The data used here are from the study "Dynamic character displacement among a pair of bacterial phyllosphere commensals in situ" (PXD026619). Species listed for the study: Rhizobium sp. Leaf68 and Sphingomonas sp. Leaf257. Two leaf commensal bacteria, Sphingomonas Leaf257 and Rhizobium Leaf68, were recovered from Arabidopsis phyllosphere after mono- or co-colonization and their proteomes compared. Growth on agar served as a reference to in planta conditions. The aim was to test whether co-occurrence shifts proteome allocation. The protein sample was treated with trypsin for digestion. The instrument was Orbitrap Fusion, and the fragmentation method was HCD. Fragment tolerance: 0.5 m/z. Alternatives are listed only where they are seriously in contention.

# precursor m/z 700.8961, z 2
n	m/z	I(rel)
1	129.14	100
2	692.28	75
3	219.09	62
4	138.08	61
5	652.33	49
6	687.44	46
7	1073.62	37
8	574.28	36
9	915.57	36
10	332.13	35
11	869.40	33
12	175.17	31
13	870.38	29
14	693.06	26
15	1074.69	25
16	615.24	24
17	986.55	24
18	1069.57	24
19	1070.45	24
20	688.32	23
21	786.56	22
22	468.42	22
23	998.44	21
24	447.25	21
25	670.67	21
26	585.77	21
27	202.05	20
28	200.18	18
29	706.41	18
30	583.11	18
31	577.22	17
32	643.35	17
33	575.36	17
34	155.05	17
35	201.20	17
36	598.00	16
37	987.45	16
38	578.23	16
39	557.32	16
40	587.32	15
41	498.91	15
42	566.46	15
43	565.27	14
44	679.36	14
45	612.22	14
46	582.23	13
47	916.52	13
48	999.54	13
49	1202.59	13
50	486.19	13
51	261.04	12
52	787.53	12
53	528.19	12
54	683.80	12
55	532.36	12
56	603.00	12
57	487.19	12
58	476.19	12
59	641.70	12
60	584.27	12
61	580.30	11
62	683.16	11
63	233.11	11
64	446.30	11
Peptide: KAGASAEVIQTAVR (confidence 0.99)
Precursor mass error: -0.5 ppm
Explained intensity: 35%
Precursor neutral mass: 1399.778 Da
Matched peaks: {"y1": 175.17, "b2": 200.18, "y4": 446.30, "b6": 486.19, "y5-NH3": 557.32, "y5": 574.28, "y5 isotope": 575.36, "a7": 587.32, "b7": 615.24, "y6": 687.44, "y6 isotope": 688.32, "precursor-H2O²⁺": 692.28, "y7": 786.56, "y7 isotope": 787.53, "y8": 915.57, "y8 isotope": 916.52, "y9": 986.55, "y9 isotope": 987.45, "y10": 1073.62, "y10 isotope": 1074.69}